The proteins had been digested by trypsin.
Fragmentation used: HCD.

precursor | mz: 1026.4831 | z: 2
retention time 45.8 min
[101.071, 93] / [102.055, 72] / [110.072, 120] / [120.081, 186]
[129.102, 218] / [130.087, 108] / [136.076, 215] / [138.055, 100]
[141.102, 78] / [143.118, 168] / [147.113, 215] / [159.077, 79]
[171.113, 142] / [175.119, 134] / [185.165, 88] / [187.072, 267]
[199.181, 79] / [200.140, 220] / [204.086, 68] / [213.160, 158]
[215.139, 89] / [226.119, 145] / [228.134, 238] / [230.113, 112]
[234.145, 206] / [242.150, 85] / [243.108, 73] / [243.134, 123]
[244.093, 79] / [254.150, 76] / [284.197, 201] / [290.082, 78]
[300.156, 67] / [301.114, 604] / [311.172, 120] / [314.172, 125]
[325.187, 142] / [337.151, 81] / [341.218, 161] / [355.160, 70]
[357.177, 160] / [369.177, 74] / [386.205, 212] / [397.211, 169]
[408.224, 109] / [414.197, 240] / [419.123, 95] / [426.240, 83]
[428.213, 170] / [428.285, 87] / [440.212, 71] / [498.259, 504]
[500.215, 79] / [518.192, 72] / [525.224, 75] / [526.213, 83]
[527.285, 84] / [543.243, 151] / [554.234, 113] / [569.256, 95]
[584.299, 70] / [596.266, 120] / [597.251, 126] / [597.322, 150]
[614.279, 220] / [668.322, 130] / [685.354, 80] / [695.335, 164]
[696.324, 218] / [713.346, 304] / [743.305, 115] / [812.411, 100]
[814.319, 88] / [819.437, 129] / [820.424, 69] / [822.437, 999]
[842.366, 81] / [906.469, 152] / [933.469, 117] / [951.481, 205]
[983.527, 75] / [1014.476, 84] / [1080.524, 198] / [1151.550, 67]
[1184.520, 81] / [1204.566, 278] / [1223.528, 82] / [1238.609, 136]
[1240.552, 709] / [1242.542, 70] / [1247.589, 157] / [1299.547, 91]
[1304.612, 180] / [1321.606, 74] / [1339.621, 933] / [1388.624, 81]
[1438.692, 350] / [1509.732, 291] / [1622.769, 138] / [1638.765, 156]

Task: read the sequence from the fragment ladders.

The precursor's neutral mass is 2050.952 Da, given m/z 1026.4831 and charge 2+.

y ladder as read from the C-terminus, with water plus a proton (19.018) as the base:
y1 147.113: +128.095 = K
y2 234.145: +87.032 = S
y3 397.211: +163.066 = Y
y4 498.259: +101.048 = T
y5 597.322: +99.063 = V
y7 822.437: +225.115 = a mass that would fit P + Q
y8 951.481: +129.044 = E
y9 1080.524: +129.043 = E
y10 1240.552: +160.028 = C(+57.02)
y11 1339.621: +99.069 = V
y12 1438.692: +99.071 = V
y13 1509.732: +71.040 = A
y14 1638.765: +129.033 = E
MH+ - last y ion: 413.19 = a gap of unknown composition

The b-ion series, read from the N-terminus, with a start of 1.007 (one proton):
b? 187.072: +186.065 = a mass that would fit W, or A + D, or E + G
b? 301.114: +114.042 = N
b? 414.197: +113.083 = L/I
b? 543.243: +129.046 = E
b? 614.279: +71.036 = A
b? 713.346: +99.067 = V
b? 812.411: +99.065 = V

The steps fix {186.065}NLEAVVC(+57.02)EE{225.115}VTYSK, where a mass stands for residues that they leave open. Mass does not tell L from I, so L stands for either.

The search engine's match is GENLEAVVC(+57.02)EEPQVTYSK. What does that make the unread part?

The gap of 186.065 is GE, calculated 186.064.
The gap of 225.115 is PQ, calculated 225.111.
Calculated mass 2050.952 Da; observed 2050.952 Da.

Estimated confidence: 0.99
Peak identities: {"immonium Q": 101.071, "immonium E": 102.055, "y1-H2O+": 129.102, "y1-NH3+": 130.087, "immonium Y": 136.076, "int. AV-CO": 143.118, "y1+": 147.113, "a2+": 159.077, "int. AV": 171.113, "b2+": 187.072, "int. NL-CO": 200.140, "int. LE-CO": 215.139, "int. PQ": 226.119, "int. NL": 228.134, "y2+": 234.145, "int. LE": 243.134, "int. EN": 244.093, "int. C(+57.02)E": 290.082, "int. EAV": 300.156, "b3+": 301.114, "int. LEA": 314.172, "int. PQV": 325.187, "int. EPQ-H2O": 337.151, "int. EPQ": 355.160, "int. ENL": 357.177, "a4+": 386.205, "y3+": 397.211, "b4+": 414.197, "int. C(+57.02)EE": 419.123, "int. NLEA": 428.213, "y4+": 498.259, "int. VC(+57.02)EE": 518.192, "b5-H2O+": 525.224, "b5-NH3+": 526.213, "b5+": 543.243, "b6-H2O+": 596.266, "b6-NH3+": 597.251, "y5+": 597.322, "b6+": 614.279, "a7+": 685.354, "b7-H2O+": 695.335, "b7-NH3+": 696.324, "b7+": 713.346, "b8+": 812.411, "y7+": 822.437, "y8+": 951.481, "y9+": 1080.524, "y10-NH3+": 1223.528, "y10+": 1240.552, "y11-H2O+": 1321.606, "y11+": 1339.621, "y12+": 1438.692, "y13+": 1509.732, "y14+": 1638.765}